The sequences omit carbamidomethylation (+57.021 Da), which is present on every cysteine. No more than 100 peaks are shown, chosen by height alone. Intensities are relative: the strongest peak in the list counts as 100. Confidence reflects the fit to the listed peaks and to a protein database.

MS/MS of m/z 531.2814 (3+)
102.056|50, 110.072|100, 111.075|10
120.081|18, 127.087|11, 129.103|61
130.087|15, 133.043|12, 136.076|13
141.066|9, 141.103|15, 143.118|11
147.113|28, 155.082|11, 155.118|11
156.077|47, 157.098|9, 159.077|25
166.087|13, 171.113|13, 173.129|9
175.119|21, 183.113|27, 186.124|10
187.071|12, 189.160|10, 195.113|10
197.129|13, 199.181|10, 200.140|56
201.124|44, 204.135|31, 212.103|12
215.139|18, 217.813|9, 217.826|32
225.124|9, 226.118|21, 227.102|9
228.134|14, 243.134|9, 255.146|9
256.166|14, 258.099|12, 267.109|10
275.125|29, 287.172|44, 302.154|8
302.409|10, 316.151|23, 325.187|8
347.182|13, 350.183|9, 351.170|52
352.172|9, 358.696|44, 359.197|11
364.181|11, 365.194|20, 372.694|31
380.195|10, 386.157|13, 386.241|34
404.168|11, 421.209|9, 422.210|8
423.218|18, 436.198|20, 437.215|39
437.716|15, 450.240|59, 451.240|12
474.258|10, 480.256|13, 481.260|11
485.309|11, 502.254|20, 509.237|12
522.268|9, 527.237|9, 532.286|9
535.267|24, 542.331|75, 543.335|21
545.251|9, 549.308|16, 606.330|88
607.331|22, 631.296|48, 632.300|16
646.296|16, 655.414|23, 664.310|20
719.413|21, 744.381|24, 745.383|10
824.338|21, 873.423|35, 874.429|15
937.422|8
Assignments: [(110.072, "imm(H)"), (606.330, "y6"), (542.331, "y6-CH4SO"), (129.103, "y1-H2O"), (450.240, "y4"), (200.140, "a2"), (351.170, "y3"), (102.056, "imm(E)"), (631.296, "b5"), (287.172, "y3-CH4SO"), (437.215, "b7++"), (873.423, "b7"), (386.241, "y4-CH4SO"), (372.694, "b6++"), (204.135, "y2"), (147.113, "y1"), (744.381, "b6"), (655.414, "y7-CH4SO"), (316.151, "b5++"), (607.331, "y6 M+1"), (543.335, "y6-CH4SO M+1"), (719.413, "y7"), (365.194, "b3"), (502.254, "b4"), (549.308, "y5"), (632.300, "b5 M+1"), (130.087, "y1-NH3"), (874.429, "b7 M+1"), (437.716, "b7++ M+1"), (256.166, "internal GVV"), (228.134, "b2"), (386.157, "internal HHE-H2O"), (347.182, "b3-H2O"), (451.240, "y4 M+1"), (509.237, "internal HELE"), (485.309, "y5-CH4SO"), (364.181, "b6-NH3++"), (404.168, "internal HHE"), (111.075, "imm(H) M+1"), (474.258, "a4"), (186.124, "y2-H2O"), (380.195, "internal HEL"), (745.383, "b6 M+1"), (522.268, "b9++"), (352.172, "y3 M+1")]
Assignment: NLHHELELGVVM[Oxidation]GK
ID confidence: 99%
Elemental formula: C69H114N20O21S
Error: +2.2 ppm
Matched intensity: 60%
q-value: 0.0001
Protein: Oxaloacetate tautomerase FAHD1, mitochondrial (FAHD1, Q6P587)
Protein's organism: Homo sapiens
Observed mass: 1590.822 Da

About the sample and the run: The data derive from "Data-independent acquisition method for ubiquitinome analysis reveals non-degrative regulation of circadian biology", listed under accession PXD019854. The sample material stems from Homo sapiens. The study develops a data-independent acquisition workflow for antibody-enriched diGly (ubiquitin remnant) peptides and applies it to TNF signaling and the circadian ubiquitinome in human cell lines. Proteins were digested with trypsin. Run on Q Exactive, fragmented with HCD.